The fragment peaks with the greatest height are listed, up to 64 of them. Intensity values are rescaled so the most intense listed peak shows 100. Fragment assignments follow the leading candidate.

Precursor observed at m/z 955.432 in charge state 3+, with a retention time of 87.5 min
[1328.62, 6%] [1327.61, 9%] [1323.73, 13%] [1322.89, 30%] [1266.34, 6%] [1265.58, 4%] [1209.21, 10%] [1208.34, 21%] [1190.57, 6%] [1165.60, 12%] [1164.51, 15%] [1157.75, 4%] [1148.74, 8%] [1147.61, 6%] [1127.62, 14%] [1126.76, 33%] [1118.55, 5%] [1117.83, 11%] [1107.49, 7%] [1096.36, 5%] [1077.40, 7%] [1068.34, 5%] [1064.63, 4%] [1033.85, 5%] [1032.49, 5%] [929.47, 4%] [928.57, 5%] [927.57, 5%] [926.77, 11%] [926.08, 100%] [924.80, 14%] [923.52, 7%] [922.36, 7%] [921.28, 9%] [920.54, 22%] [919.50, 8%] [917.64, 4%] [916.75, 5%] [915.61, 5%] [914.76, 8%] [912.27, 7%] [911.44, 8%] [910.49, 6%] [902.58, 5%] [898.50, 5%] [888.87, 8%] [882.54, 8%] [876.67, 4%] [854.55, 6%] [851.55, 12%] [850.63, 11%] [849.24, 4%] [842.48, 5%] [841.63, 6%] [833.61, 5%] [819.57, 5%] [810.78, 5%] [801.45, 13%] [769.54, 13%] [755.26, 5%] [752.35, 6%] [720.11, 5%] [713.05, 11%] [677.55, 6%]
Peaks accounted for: 713.05 is b(12) 2+; 769.54 is b(13) 2+; 801.45 is b(7); 920.54 is a(8); 926.08 is b(23) 3+; 1032.49 is y(17) 2+; 1117.83 is b(19)-H2O 2+; 1126.76 is b(19) 2+; 1164.51 is y(10); 1165.60 is y(10) isotope; 1190.57 is b(10); 1208.34 is b(20) 2+; 1322.89 is b(22) 2+; 1327.61 is y(11); 1328.62 is y(11) isotope
Interpretation: DRDIAMVFQNYALYPHMSVYDNMA
Confidence: 99%
Other possibilities: none close
Molecular formula: C127H186N32O38S3
Calculated monoisotopic mass: 2863.2768 Da
Backbone bonds with an ion: 9 of 23
Peptide ends: one end was not made by the enzyme

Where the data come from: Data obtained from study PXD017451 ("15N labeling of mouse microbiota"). Sample details: organism: Mus musculus gut microbiota; material: stool; treatment: 15N-labelled diet; mixture: labelled sample plus unlabelled day 0 reference. The peptides come from proteins digested with trypsin. Fragmentation: CID; instrument: LTQ Orbitrap Elite. The fragment scans are low resolution (about ±0.5 m/z).